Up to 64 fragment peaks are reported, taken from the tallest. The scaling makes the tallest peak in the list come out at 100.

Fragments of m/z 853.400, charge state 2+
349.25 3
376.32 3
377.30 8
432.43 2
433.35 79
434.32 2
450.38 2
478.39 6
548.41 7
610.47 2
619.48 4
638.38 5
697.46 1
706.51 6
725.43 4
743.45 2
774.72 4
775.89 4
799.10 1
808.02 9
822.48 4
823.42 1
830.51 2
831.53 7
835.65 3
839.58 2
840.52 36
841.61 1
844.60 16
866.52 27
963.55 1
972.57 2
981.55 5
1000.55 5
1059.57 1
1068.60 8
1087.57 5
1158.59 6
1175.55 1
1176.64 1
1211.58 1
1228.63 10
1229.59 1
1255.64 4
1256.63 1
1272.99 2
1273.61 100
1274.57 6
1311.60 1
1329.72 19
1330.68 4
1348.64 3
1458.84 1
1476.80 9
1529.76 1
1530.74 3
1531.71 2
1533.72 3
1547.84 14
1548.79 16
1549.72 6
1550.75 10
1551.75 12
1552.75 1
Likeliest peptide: [TMT6plex]-FTC[Carbamidomethyl]SDC[Carbamidomethyl]SADGK[TMT6plex]
Confidence: 0.99
Mods: a TMT 6/10/11-plex tag on the N-terminus, carbamidomethylation on C3, carbamidomethylation on C6 and a TMT 6/10/11-plex tag on K11
Theoretical neutral mass: 1704.7853 Da
Explained intensity: 75%
Bonds covered: 10 of 10
Organism: Homo sapiens
Observed mass: 1704.785 Da
Order not fixed by the main ion series: none
Annotated peaks: 376.32 -> y1, 433.35 -> y2, 548.41 -> y3, 619.48 -> y4, 706.51 -> y5, 866.52 -> y6, 981.55 -> y7, 1068.60 -> y8, 1228.63 -> y9, 1329.72 -> y10, 377.30 -> b1, 478.39 -> b2, 638.38 -> b3, 725.43 -> b4, 840.52 -> b5, 1000.55 -> b6, 1087.57 -> b7, 1158.59 -> b8, 1273.61 -> b9, 1330.68 -> b10, 963.55 -> y7-H2O, 822.48 -> b5-H2O, 1255.64 -> b9-H2O, 349.25 -> a1, 450.38 -> a2, 610.47 -> a3, 844.60 -> parent-H2O++, 434.32 -> y2 M+1, 823.42 -> b5-H2O M+1, 841.61 -> b5 M+1, 1229.59 -> y9 M+1, 1274.57 -> b9 M+1

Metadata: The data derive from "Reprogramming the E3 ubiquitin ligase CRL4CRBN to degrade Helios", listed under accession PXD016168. The sample derives from Homo sapiens. Experimental condition: run type: fraction series; strain: Jurkat; material: cells; health: T-cell acute lymphoblastic leukemia cell line; time: 4 hours; tmt channels: vehicle (DMSO) x3, ALV1 1 µM, ALV2 1 µM; fraction: 21. Digestion protease: trypsin. Fragment spectra were generated by CID and measured on Orbitrap Fusion Lumos. Fragment masses are of low resolution, good to about 0.5 m/z.